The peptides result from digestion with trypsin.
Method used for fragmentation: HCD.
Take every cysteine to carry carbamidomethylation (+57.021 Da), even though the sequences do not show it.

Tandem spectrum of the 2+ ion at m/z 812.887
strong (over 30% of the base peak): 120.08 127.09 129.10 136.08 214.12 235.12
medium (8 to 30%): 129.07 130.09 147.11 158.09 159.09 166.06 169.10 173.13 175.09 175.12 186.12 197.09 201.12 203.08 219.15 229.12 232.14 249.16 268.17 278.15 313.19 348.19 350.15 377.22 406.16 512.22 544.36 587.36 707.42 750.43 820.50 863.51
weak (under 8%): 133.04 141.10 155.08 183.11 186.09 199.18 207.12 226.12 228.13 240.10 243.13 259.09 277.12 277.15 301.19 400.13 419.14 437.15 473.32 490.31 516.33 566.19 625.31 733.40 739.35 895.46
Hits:
  VNVEQCFEELVMK (confidence 99%)
Modified residues: only the fixed ones; Share of listed intensity explained: 38%; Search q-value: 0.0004; Measured neutral mass: 1623.759 Da; Order not fixed by the main ion series: V1-N2, E4-C6, F7-E9
Assignments:
  147.11 y1
  278.15 y2
  377.22 y3
  490.31 y4
  895.46 y7
  214.12 b2
  313.19 b3
  129.10 y1-H2O
  130.09 y1-NH3
  197.09 b2-NH3
  186.12 a2
  406.16 internal-FEE
  419.14 internal-CFE-H2O
  437.15 internal-CFE
  566.19 internal-CFEE
  120.08 imm. F
  133.04 imm. C(cam)